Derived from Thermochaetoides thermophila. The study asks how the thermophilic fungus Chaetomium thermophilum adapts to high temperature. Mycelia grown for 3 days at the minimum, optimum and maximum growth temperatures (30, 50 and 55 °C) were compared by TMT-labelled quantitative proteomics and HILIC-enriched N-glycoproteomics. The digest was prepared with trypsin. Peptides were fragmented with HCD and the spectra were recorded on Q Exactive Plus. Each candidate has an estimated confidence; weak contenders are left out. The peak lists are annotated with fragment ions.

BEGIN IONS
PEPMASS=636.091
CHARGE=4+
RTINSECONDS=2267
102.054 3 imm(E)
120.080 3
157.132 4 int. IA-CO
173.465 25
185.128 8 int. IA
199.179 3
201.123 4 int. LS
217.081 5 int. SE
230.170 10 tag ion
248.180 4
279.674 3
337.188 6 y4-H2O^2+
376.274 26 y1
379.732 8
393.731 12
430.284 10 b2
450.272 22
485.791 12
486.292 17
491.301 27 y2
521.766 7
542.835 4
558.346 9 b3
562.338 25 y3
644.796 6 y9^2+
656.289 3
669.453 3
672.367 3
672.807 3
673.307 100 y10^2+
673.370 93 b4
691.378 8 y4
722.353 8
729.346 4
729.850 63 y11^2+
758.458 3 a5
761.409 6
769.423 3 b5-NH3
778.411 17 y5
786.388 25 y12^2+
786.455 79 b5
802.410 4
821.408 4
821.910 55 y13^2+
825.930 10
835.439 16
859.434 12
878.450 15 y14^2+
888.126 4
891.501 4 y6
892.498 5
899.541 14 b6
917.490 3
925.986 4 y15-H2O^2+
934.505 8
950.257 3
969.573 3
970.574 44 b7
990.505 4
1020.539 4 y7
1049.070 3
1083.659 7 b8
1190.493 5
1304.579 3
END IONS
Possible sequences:
1. [TMT6plex]-SLQDIIAILGMDELSEADK[TMT6plex] with a sodium ion in place of a proton (+21.982 Da); the site is not settled, probability 0.90
Measured neutral mass: 2540.335 Da